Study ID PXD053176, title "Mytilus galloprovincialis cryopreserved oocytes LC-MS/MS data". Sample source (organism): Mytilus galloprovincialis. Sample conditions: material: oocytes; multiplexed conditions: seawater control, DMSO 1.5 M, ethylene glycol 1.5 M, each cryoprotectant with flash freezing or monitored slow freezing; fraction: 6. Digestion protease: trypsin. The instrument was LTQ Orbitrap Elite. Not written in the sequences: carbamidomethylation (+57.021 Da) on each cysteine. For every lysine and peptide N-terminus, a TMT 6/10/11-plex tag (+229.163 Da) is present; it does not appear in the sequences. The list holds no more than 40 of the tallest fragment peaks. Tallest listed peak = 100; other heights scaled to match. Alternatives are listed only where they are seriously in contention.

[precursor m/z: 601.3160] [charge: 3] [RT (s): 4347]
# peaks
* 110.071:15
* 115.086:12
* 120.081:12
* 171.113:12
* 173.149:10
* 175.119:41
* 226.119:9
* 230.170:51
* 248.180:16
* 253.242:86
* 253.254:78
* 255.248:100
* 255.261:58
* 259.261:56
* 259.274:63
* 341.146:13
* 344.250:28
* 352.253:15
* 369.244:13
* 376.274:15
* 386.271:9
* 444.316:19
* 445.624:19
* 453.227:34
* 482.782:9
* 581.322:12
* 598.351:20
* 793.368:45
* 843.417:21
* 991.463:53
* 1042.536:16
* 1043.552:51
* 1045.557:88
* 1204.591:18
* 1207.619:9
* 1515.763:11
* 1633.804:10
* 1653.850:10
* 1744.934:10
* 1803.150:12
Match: RPDGRPTPQDFMR
Posterior probability: 0.99
Could also be: n/a
Precursor error: +0.3 ppm
Bond coverage: 6 of 12
From protein: Niemann-Pick C1 protein (MGAL_10B056956, A0A8B6FCZ5)
Residues: 1017-1029
Measured neutral mass: 1800.926 Da
Labelled peaks: 175.119 y1 +R; 453.227 y3 +FM; 793.368 y6 +PQD; 991.463 y8 +PT; 1204.591 y10 +GR; 386.271 b1 +R; 598.351 b3 +PD; 581.322 b3-17; 341.146 int(PQD); 120.081 imm. F; 230.170 whole tag